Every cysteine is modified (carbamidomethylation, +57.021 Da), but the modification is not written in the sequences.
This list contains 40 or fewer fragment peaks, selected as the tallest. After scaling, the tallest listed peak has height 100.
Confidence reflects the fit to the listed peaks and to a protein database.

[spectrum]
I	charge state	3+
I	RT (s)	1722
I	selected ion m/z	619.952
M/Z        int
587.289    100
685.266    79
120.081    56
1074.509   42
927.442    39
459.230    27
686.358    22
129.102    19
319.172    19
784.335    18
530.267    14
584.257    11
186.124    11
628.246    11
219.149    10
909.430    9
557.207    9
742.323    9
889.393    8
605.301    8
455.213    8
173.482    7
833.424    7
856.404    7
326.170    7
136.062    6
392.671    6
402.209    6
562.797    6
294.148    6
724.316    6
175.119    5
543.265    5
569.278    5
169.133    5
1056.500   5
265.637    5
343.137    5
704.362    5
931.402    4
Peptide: GKPVEEESAFVGAGT(ph)GSR (prob. 90%); alternatively GKPVEEESAFVGAGTGS(ph)R (prob. 5%)
These differ only in where the modification sits.
Modified residues: phosphorylation on T15
Molecular formula: C75H121N22O31P
Theoretical neutral mass: 1856.8306 Da
Explained intensity: 85%
Bonds covered: 9 of 17
Measured neutral mass: 1856.834 Da
Residues whose order the peaks leave open: G1-K2, P3-S8, G14-T15, G16-S17
Peak labels, taking the likeliest candidate: b11++ = 587.289, y7+ = 685.266, Imm-F = 120.081, b10+ = 1074.509, b9+ = 927.442, y5-H3PO4+ = 459.230, y8-H3PO4+ = 686.358, y3+ = 319.172, y8+ = 784.335, y6-H3PO4+ = 530.267, internal PVEEE = 584.257, b2+ = 186.124, y6+ = 628.246, b9-H2O+ = 909.430, y5+ = 557.207, internal PVEE = 455.213, y9-H3PO4+ = 833.424, b8+ = 856.404, internal PVE = 326.170, y8++ = 392.671, y4-H3PO4+ = 402.209, y7-H3PO4++ = 294.148, y1+ = 175.119, b10-H2O+ = 1056.500, y6-H3PO4++ = 265.637, y7++ = 343.137, y9+ = 931.402

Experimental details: The sample under study is from Alicyclobacillus acidoterrestris. Recorded for this sample: material: cells; medium: AAM medium. Enzymatic digestion was performed using trypsin. Mass spectrometer Q Exactive HF, fragmentation HCD.